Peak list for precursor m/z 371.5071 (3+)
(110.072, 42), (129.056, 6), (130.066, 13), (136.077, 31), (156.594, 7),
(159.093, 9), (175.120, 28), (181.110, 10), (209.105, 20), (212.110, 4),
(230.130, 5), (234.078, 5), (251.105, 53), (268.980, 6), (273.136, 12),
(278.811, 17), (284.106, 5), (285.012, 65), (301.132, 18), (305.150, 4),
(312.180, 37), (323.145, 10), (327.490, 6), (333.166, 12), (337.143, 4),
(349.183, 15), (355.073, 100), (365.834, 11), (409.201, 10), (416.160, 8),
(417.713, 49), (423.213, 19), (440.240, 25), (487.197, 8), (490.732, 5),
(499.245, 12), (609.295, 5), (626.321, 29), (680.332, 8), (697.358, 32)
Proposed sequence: N[+0.9840]YHAWQHR, probability 0.99
Elemental formula: C50H65N17O13
Monoisotopic mass: 1111.4948 Da
Mass error: +4.2 ppm
Intensity explained: 71%
Annotation:
y1 +R: 175.120
y2 +H: 312.180
y2 2+: 156.594
y3 +Q: 440.240
y4 +W: 626.321
y5 +A: 697.358
y5 2+: 349.183
y6 2+ +H: 417.713
y6 3+: 278.811
y7 2+ +Y: 499.245
y7 3+: 333.166
b3 +N[+0.9840]YH: 416.160
b4 +A: 487.197
b5 2+ +W: 337.143
y3-NH3: 423.213
y3-NH3 2+: 212.110
y4-NH3: 609.295
y4-NH3 2+: 305.150
y5-NH3: 680.332
y6-NH3 2+: 409.201
y7-NH3 2+: 490.732
a2: 251.105
parent-NH3 3+: 365.834
int(HA-CO): 181.110
int(HA): 209.105
int(YH-CO): 273.136
int(YH): 301.132
imm. H: 110.072
imm. Y: 136.077
imm. W: 159.093

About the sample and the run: In terms of species, the sample is from Homo sapiens. enzyme=trypsin. Ion dissociation was performed by HCD.